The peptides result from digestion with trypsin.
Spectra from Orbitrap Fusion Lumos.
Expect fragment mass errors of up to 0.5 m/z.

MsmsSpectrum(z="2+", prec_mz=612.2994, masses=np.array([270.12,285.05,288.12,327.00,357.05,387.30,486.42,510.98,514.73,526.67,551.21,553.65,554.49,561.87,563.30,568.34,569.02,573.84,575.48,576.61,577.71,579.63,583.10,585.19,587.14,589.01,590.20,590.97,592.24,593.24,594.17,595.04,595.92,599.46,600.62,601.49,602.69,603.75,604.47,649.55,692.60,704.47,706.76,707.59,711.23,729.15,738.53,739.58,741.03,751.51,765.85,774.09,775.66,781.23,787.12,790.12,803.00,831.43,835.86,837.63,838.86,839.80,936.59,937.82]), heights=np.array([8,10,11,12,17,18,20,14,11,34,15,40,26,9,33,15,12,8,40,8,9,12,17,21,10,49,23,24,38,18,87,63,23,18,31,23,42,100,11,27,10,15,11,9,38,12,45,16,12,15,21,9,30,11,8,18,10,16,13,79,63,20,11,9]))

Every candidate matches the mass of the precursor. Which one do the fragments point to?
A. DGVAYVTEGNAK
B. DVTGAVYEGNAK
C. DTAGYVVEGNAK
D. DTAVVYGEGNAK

DTAVVYGEGNAK, choice D. The b and y ions that match come to 4 for A, 3 for B, 5 for C and 11 for D.

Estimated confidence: 99%
Labelled peaks: 603.75 precursor-H2O++, 837.63 y8, 738.53 y7, 575.48 y6, 649.55 b6, 486.42 b5, 387.30 b4, 739.58 y7 M+1, 936.59 y9, 576.61 y6 M+1